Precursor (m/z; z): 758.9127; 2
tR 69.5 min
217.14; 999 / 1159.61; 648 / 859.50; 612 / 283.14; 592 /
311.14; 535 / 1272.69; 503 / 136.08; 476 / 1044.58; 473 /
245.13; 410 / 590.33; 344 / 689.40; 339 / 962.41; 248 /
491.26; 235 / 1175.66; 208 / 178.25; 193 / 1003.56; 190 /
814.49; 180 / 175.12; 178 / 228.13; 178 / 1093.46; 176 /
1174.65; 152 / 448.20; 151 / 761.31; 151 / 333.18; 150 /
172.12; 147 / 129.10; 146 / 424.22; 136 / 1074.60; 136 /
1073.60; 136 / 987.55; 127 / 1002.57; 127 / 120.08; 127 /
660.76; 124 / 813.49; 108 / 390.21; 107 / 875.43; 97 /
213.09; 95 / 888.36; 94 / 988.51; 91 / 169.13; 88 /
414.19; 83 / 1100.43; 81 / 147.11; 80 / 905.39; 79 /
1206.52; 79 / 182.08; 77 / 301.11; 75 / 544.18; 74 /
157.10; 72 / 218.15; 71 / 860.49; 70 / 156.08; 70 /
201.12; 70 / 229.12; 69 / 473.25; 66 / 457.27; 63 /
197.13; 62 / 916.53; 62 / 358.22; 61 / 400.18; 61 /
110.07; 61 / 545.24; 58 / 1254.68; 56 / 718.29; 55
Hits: {"MILDGQVAVVTGASR": "99%"}
Modified residues: none; Error: +1.9 ppm; Intensity explained: 47%; Backbone bonds with an ion: 10 of 14; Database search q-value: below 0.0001; Neutral mass: 1515.811 Da
Annotation: y1 = 175.12 | int VT = 201.12 | a2 = 217.14 | int QV = 228.13 | int LD = 229.12 | b2 = 245.13 | int DGQ = 301.11 | b3 = 358.22 | y4 = 390.21 | int DGQV = 400.18 | b4 = 473.25 | y5 = 491.26 | y6 = 590.33 | y7 = 689.40 | y9 = 859.50 | y10 = 987.55 | y11 = 1044.58 | y12 = 1159.61 | y13-18 = 1254.68 | y13 = 1272.69

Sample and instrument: The sample analysed here came from Moorella thermoacetica ATCC 39073. The sample: strain: ATCC 39073. Peptides were generated by digestion with trypsin. Spectra from Orbitrap Fusion Lumos, fragmentation method HCD.